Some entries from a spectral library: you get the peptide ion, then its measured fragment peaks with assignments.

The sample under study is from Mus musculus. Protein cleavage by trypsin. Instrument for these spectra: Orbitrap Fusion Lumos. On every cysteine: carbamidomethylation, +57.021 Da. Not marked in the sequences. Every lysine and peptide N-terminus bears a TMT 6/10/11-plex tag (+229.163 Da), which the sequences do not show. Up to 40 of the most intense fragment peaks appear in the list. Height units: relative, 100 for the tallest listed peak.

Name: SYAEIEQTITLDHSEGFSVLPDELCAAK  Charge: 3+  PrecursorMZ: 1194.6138
> Peak: 178.2940 / 11
> Peak: 187.1443 / 18 [internal TI-CO]
> Peak: 213.0871 / 14 [internal PD]
> Peak: 215.1391 / 15 [internal TI]
> Peak: 215.7845 / 8
> Peak: 225.0984 / 24 [internal HS]
> Peak: 230.1703 / 87 [tag ion]
> Peak: 253.0930 / 18 [internal DH]
> Peak: 289.2078 / 9 [a1]
> Peak: 317.2027 / 27 [b1]
> Peak: 323.1741 / 8
> Peak: 342.1303 / 24 [internal PDE]
> Peak: 376.2760 / 41 [y1]
> Peak: 447.3132 / 33 [y2]
> Peak: 455.2130 / 16 [internal LPDE]
> Peak: 480.2656 / 19 [b2]
> Peak: 518.3520 / 15 [y3]
> Peak: 551.3033 / 38 [b3]
> Peak: 567.2862 / 9
> Peak: 652.3499 / 20 [a4]
> Peak: 678.3806 / 29 [y4]
> Peak: 680.3453 / 100 [b4]
> Peak: 765.4337 / 9 [a5]
> Peak: 766.4415 / 12
> Peak: 791.4624 / 10 [y5]
> Peak: 793.4294 / 51 [b5]
> Peak: 920.5080 / 8 [y6]
> Peak: 922.4718 / 58 [b6]
> Peak: 993.9902 / 10
> Peak: 1002.9861 / 7
> Peak: 1050.5310 / 35 [b7]
> Peak: 1132.5870 / 37 [y8]
> Peak: 1133.5826 / 45 [y8 iso1]
> Peak: 1151.5833 / 16 [b8]
> Peak: 1246.6747 / 15
> Peak: 1247.6560 / 8
> Peak: 1264.6602 / 11 [b9]
> Peak: 1365.7109 / 9 [b10]
> Peak: 1594.8240 / 12
> Peak: 1757.8311 / 8
ID confidence: 99%

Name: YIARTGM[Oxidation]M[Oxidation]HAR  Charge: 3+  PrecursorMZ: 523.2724
> Peak: 136.0760 / 9 [immonium Y]
> Peak: 145.0975 / 7
> Peak: 155.0819 / 6
> Peak: 157.0976 / 8
> Peak: 158.0928 / 7 [y1-NH3]
> Peak: 171.0768 / 5
> Peak: 175.1194 / 51 [y1]
> Peak: 192.1115 / 8 [y3++]
> Peak: 209.1038 / 14 [internal HA]
> Peak: 225.0987 / 6
> Peak: 230.1707 / 47 [tag ion]
> Peak: 246.1566 / 20 [y2]
> Peak: 248.1813 / 31
> Peak: 253.0937 / 13
> Peak: 365.2394 / 20 [a1]
> Peak: 366.1893 / 13 [y3-NH3]
> Peak: 383.2159 / 100 [y3]
> Peak: 393.2343 / 72 [b1]
> Peak: 478.3234 / 14 [a2]
> Peak: 481.2162 / 6
> Peak: 491.3066 / 14
> Peak: 498.2430 / 33
> Peak: 506.3185 / 87 [b2]
> Peak: 549.3605 / 8 [a3]
> Peak: 577.3558 / 82 [b3]
> Peak: 629.2833 / 22
> Peak: 634.3771 / 11
> Peak: 650.4088 / 8
> Peak: 660.3929 / 32
> Peak: 664.3184 / 9
> Peak: 678.4034 / 36
> Peak: 730.3311 / 14
> Peak: 732.4335 / 6
> Peak: 749.4405 / 9
> Peak: 750.4434 / 11
> Peak: 817.3625 / 16
> Peak: 818.3659 / 18
> Peak: 818.4619 / 7
> Peak: 819.4647 / 9
> Peak: 889.4022 / 9
ID confidence: 85%

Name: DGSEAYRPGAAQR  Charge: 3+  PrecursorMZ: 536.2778
> Peak: 136.0759 / 54 [immonium Y]
> Peak: 158.0926 / 16 [y1-NH3]
> Peak: 175.1192 / 90 [y1]
> Peak: 226.1190 / 16 [internal PGA]
> Peak: 230.1705 / 32 [tag ion]
> Peak: 299.0622 / 19
> Peak: 300.1670 / 14 [y6++]
> Peak: 345.1978 / 14 [b1]
> Peak: 487.2754 / 17
> Peak: 487.7768 / 29
> Peak: 489.2508 / 14 [b3]
> Peak: 495.2674 / 12 [y9++]
> Peak: 502.2738 / 16 [y5]
> Peak: 504.7524 / 16 [b7++]
> Peak: 582.2986 / 11 [y6-NH3]
> Peak: 590.2996 / 14 [a4]
> Peak: 599.3268 / 100 [y6]
> Peak: 603.3101 / 15 [y11++]
> Peak: 603.8112 / 17 [y11++ iso1]
> Peak: 617.3085 / 16 [b10++]
> Peak: 618.2943 / 53 [b4]
> Peak: 631.8161 / 19 [y12++]
> Peak: 632.3174 / 35
> Peak: 638.8287 / 14
> Peak: 639.3303 / 25
> Peak: 652.8262 / 12 [b11++]
> Peak: 653.3277 / 17 [b11++ iso1]
> Peak: 657.3695 / 12
> Peak: 689.3309 / 47 [b5]
> Peak: 725.3493 / 15
> Peak: 725.8535 / 17
> Peak: 726.3557 / 17
> Peak: 726.8530 / 21
> Peak: 738.4011 / 12 [y7-NH3]
> Peak: 785.3993 / 21
> Peak: 852.3950 / 11 [b6]
> Peak: 869.4180 / 13
> Peak: 915.4687 / 24
> Peak: 917.4802 / 13
> Peak: 918.4785 / 13
ID confidence: 99%

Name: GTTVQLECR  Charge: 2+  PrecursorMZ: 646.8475
> Peak: 133.0434 / 16 [immonium C(cam)]
> Peak: 158.0928 / 22 [y1-NH3]
> Peak: 175.1194 / 54 [y1]
> Peak: 176.1600 / 10
> Peak: 186.1533 / 7
> Peak: 188.1600 / 11
> Peak: 230.1706 / 100 [tag ion]
> Peak: 272.0705 / 7
> Peak: 287.1923 / 12 [b1]
> Peak: 318.1237 / 29 [y2-NH3]
> Peak: 335.1503 / 76 [y2]
> Peak: 360.2455 / 8 [a2]
> Peak: 376.2763 / 15
> Peak: 388.2399 / 11 [b2]
> Peak: 433.2977 / 16
> Peak: 445.2612 / 8
> Peak: 461.2930 / 8 [a3]
> Peak: 471.2772 / 8 [b3-H2O]
> Peak: 473.3287 / 7
> Peak: 489.2877 / 50 [b3]
> Peak: 531.2977 / 8
> Peak: 560.3610 / 20 [a4]
> Peak: 577.2769 / 11 [y4]
> Peak: 588.3560 / 52 [b4]
> Peak: 605.3822 / 11
> Peak: 624.8326 / 9
> Peak: 688.4199 / 12 [a5]
> Peak: 705.3353 / 11 [y5]
> Peak: 716.4145 / 79 [b5]
> Peak: 804.4023 / 10 [y6]
> Peak: 829.4985 / 22 [b6]
> Peak: 905.4511 / 10 [y7]
> Peak: 958.5392 / 16 [b7]
> Peak: 1006.4987 / 8 [y8]
> Peak: 1063.5183 / 15
> Peak: 1117.5353 / 8
> Peak: 1134.5546 / 30
> Peak: 1134.6241 / 15
> Peak: 1135.5553 / 65
> Peak: 1138.5640 / 42
ID confidence: 99%

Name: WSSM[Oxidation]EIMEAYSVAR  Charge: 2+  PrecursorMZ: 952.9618
> Peak: 136.0759 / 16 [immonium Y]
> Peak: 158.0926 / 8 [y1-NH3]
> Peak: 159.0919 / 5 [immonium W]
> Peak: 173.1498 / 7
> Peak: 175.1192 / 33 [y1]
> Peak: 176.1598 / 5
> Peak: 186.1533 / 6
> Peak: 188.1599 / 11
> Peak: 229.1300 / 9 [y2-NH3]
> Peak: 230.1706 / 100 [tag ion]
> Peak: 246.1567 / 6 [y2]
> Peak: 248.1812 / 17
> Peak: 261.0906 / 7
> Peak: 332.1278 / 5 [internal MEA]
> Peak: 376.2768 / 5
> Peak: 388.2555 / 26 [a1]
> Peak: 416.2503 / 19 [b1]
> Peak: 432.2573 / 6 [y4]
> Peak: 503.2826 / 9 [b2]
> Peak: 562.3201 / 8 [a3]
> Peak: 590.3150 / 9 [b3]
> Peak: 666.3586 / 20 [y6]
> Peak: 673.3521 / 5 [b4-CH4SO]
> Peak: 774.4003 / 5
> Peak: 802.3951 / 26 [b5-CH4SO]
> Peak: 866.3936 / 8 [b5]
> Peak: 915.4797 / 17 [b6-CH4SO]
> Peak: 920.9611 / 16 [p-CH4SO++]
> Peak: 926.4443 / 5 [y8]
> Peak: 1039.5273 / 10 [y9]
> Peak: 1046.5200 / 5 [b7-CH4SO]
> Peak: 1175.5629 / 7 [b8-CH4SO]
> Peak: 1225.5901 / 9
> Peak: 1246.5999 / 5 [b9-CH4SO]
> Peak: 1251.6071 / 5 [y11-CH4SO]
> Peak: 1338.6378 / 7 [y12-CH4SO]
> Peak: 1425.6710 / 14 [y13-CH4SO]
> Peak: 1611.7533 / 6
> Peak: 1682.7850 / 6
> Peak: 1683.7859 / 12
ID confidence: 99%

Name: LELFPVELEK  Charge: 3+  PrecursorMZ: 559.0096
> Peak: 120.0811 / 81 [immonium F]
> Peak: 169.1339 / 36 [internal PV-CO]
> Peak: 175.1193 / 31
> Peak: 187.0718 / 9
> Peak: 195.0768 / 10
> Peak: 197.1288 / 28 [internal PV]
> Peak: 212.1034 / 9
> Peak: 225.1966 / 15
> Peak: 230.1707 / 70 [tag ion]
> Peak: 254.1504 / 20
> Peak: 271.1768 / 12
> Peak: 301.2445 / 8
> Peak: 315.2600 / 9 [a1]
> Peak: 326.1721 / 11 [internal PVE]
> Peak: 329.2393 / 13
> Peak: 343.2551 / 18 [b1]
> Peak: 376.2766 / 67 [y1]
> Peak: 446.2460 / 9
> Peak: 472.2976 / 90 [b2]
> Peak: 476.3080 / 22
> Peak: 487.3087 / 10 [y2-H2O]
> Peak: 505.3194 / 52 [y2]
> Peak: 541.3463 / 8
> Peak: 547.2935 / 68
> Peak: 557.3870 / 16 [a3]
> Peak: 585.3819 / 100 [b3]
> Peak: 589.3922 / 29
> Peak: 590.3953 / 30
> Peak: 618.4036 / 32 [y3]
> Peak: 660.3779 / 29
> Peak: 702.4758 / 12
> Peak: 703.4792 / 19
> Peak: 704.4554 / 21 [a4]
> Peak: 732.4504 / 82 [b4]
> Peak: 747.4459 / 38 [y4]
> Peak: 759.4980 / 12
> Peak: 760.5005 / 19
> Peak: 807.4469 / 9
> Peak: 861.5486 / 11
> Peak: 889.5422 / 24
ID confidence: 99%